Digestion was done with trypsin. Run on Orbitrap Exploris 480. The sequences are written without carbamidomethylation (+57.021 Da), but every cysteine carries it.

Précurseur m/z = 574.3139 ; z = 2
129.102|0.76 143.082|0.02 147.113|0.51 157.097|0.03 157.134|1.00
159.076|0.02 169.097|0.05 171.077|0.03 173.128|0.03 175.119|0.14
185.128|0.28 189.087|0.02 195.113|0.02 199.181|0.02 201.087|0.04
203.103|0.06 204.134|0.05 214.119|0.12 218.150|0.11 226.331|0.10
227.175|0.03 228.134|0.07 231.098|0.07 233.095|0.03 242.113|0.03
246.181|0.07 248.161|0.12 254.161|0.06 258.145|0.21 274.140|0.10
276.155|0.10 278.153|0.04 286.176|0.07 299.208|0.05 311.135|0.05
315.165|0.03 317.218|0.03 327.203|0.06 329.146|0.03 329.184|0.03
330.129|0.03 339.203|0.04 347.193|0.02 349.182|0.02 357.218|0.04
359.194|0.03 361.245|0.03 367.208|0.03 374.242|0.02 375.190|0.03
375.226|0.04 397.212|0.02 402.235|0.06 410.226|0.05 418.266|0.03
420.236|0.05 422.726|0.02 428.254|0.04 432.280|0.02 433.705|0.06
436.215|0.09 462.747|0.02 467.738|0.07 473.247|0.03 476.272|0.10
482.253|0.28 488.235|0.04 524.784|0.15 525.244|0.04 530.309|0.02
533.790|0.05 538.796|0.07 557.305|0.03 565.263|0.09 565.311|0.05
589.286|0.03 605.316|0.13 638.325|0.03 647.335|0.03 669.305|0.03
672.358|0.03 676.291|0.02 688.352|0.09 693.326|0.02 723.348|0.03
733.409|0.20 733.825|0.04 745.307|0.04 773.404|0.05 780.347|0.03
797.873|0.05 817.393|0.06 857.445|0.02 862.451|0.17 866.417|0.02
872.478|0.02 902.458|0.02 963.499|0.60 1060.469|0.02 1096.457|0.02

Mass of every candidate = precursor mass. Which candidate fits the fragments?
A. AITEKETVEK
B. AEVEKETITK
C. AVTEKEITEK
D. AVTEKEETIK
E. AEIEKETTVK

Candidate A: AITEKETVEK. How many b and y ions match? 16 for A, 5 for B, 4 for C, 3 for D and 5 for E.

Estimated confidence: secure
Peak labels: 129.10 (y1-H2O), 147.11 (y1), 157.13 (a2), 185.13 (b2), 203.10 (internal TE-CO), 231.10 (internal TE), 258.15 (y2-H2O), 276.16 (y2), 286.18 (b3), 357.22 (y3-H2O), 359.19 (internal TEK), 367.21 (y6 2+), 375.23 (y3), 397.21 (b4-H2O), 422.73 (y7-H2O 2+), 473.25 (y8-H2O 2+), 476.27 (y4), 482.25 (y8 2+), 488.24 (internal TEKE), 538.80 (y9 2+), 565.31 (precursor-H2O 2+), 605.32 (y5), 672.36 (b6), 733.41 (y6), 773.40 (b7), 862.45 (y7), 872.48 (b8), 963.50 (y8)